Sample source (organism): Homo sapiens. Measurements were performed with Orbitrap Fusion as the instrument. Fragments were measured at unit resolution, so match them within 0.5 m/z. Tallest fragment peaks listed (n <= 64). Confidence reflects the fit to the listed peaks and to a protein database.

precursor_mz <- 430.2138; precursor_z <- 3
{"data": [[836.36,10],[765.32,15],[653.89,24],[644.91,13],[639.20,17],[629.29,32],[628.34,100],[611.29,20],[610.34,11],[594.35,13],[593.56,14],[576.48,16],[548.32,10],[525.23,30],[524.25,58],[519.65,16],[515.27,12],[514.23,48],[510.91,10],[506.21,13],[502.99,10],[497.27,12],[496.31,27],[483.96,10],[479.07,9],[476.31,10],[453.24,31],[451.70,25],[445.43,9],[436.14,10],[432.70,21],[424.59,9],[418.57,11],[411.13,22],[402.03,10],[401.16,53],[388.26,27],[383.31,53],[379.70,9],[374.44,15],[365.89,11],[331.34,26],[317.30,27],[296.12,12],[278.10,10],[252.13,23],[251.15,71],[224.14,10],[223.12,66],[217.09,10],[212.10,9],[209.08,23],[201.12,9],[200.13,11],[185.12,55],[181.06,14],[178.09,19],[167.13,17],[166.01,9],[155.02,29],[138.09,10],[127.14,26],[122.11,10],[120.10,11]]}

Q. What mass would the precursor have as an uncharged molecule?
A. M = (m/z − 1.00728) × 3 = 1287.620 Da.

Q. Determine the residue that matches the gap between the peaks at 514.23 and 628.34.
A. Subtraction gives 114.11, which matches the residue mass of asparagine (N) (114.04).

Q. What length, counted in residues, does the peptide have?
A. Length: 11 residues.

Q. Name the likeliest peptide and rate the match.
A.
1. HLSDAHNISER(+10)	0.99

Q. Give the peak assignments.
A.
y(5) 628.34
b(2) 251.15
a(2) 223.12
b(5) 524.25
y(1) 185.12
y(6)++ 383.31
y(3) 401.16
y(4) 514.23
y(5) 13C 629.29
b(4) 453.24
y(4)-H2O 496.31
b(7)++ 388.26
b(6)++ 331.34
y(1)-H2O 167.13
y(9)++ 519.65
y(10)++ 576.48
y(6) 765.32
b(5)-H2O 506.21
y(2)-H2O 296.12
y(4) 13C 515.27
y(8)++ 476.31
y(3) 13C 402.03
y(7) 836.36

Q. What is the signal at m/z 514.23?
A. It is y(4) at m/z 514.23: the last 4 residues (ISER), charge 1+.

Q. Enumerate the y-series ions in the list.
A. y1, y3, y4, y5, y6, y7, y8, y9 and y10.

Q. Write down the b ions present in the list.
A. b2, b4, b5, b6 and b7.